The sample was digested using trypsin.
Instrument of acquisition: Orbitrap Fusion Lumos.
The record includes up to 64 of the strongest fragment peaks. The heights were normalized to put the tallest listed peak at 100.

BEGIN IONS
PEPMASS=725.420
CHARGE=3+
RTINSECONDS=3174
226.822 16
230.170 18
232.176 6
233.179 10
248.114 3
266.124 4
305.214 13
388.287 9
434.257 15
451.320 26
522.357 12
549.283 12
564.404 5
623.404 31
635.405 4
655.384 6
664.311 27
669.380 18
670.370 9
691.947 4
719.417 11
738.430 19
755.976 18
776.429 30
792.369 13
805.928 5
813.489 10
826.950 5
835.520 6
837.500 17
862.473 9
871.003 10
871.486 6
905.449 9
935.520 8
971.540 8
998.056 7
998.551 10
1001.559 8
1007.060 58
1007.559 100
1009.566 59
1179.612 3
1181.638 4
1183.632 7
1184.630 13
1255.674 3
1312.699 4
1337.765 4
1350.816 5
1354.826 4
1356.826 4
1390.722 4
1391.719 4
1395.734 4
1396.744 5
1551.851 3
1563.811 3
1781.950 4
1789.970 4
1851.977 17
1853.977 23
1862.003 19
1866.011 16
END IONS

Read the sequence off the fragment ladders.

In neutral form, the 3+ precursor at m/z 725.420 has a mass of 2173.238 Da.

The y series is read from the C-terminus and starts from water plus a proton (19.018):
y1 451.320: +432.302 = K(+304.21)
y2 522.357: +71.037 = A
y3 623.404: +101.047 = T
y4 738.430: +115.026 = D
y5 837.500: +99.070 = V
Intact peptide (MH+) less the final y ion: 1336.75 = an open gap

b series read N-terminus first; origin at a proton (1.007):
b1 434.257: +433.250 = E with the terminal +304.21
b2 549.283: +115.026 = D
b3 664.311: +115.028 = D
b(n) 792.369: +128.058 = a mass that would fit Q, or A + G
b(n) 905.449: +113.080 = L/I
b(n) 1337.765: +432.316 = K(+304.21)
b(n) 1551.851: +214.086 = a mass that would fit D + V
The whole peptide (MH+ - H2O) lies 604.38 above the last b ion, matching an open gap

Combined: [+304.2071]-EDD<128.058>LK[+304.2071]VDTAK[+304.2071]. These steps give only the mass of each gap. Each L may be isoleucine.

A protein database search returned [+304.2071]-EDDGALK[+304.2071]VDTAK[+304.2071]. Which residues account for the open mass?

The gap of 128.058 is GA, calculated 128.059.
The peptide's calculated mass is 2173.241 Da.

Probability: 0.99
Fragment annotation: 305.214 (cleaved tag), 434.257 (b1), 451.320 (y1), 522.357 (y2), 549.283 (b2), 623.404 (y3), 635.405 (y6(2+)), 664.311 (b3), 669.380 (b7(2+)), 691.947 (y7(2+)), 719.417 (precursor-H2O(3+)), 738.430 (y4), 755.976 (y9(2+)), 776.429 (b9(2+)), 792.369 (b5), 813.489 (y10(2+)), 826.950 (b10(2+)), 837.500 (y5), 862.473 (b11(2+)), 871.003 (y11(2+)), 905.449 (b6), 1337.765 (b7), 1551.851 (b9)